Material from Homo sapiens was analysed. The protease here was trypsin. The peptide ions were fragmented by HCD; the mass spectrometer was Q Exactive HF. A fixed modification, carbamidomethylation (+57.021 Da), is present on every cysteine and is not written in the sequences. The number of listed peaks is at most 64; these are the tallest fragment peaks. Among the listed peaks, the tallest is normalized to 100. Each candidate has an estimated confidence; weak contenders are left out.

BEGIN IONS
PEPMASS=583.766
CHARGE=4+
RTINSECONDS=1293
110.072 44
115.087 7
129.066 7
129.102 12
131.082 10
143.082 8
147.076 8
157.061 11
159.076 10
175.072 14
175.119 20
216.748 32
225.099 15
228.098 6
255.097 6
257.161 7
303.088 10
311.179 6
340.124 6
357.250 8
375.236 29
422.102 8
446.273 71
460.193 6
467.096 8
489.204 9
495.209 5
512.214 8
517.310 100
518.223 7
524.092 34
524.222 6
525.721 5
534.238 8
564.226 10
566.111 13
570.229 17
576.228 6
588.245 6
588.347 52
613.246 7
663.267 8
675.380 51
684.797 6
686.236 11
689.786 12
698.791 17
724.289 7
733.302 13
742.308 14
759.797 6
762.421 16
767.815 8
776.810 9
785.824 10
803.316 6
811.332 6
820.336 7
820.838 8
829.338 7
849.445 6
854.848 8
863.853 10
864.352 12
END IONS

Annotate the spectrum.
y1 = 175.119; y3 = 375.236; y4 = 446.273; y5 = 517.310; y6 = 588.347; y7 = 675.380; y9 = 849.445; b2 = 225.099; b3 = 340.124; b7 = 686.236; b13++ = 663.267; b14++ = 698.791; b15++ = 742.308; b15+++ = 495.209; b16++ = 785.824; b16+++ = 524.222; b17++ = 829.338; y2-NH3 = 257.161; b14-H2O++ = 689.786; b15-H2O++ = 733.302; b17-H2O++ = 820.336; b18-H2O++ = 863.853; AA-CO internal = 115.087; AS-CO internal = 131.082; AA internal = 143.082; SS-CO internal = 147.076; SS-H2O internal = 157.061; AS internal = 159.076; SS internal = 175.072; imm(H) = 110.072; b17-H2O++ isotope = 820.838; b18-H2O++ isotope = 864.352

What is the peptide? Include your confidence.
HSDSGSDSKHDATASSSSAAATVR (near certain)

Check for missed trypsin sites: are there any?
1 (after K9).

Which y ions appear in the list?
y1, y3, y4, y5, y6, y7 and y9.

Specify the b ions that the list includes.
b2, b3, b7, b13, b14, b15, b16 and b17.

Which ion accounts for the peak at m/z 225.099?
The peak at m/z 225.099 comes from b2, that is, the first 2 residues (HS), charge 1+.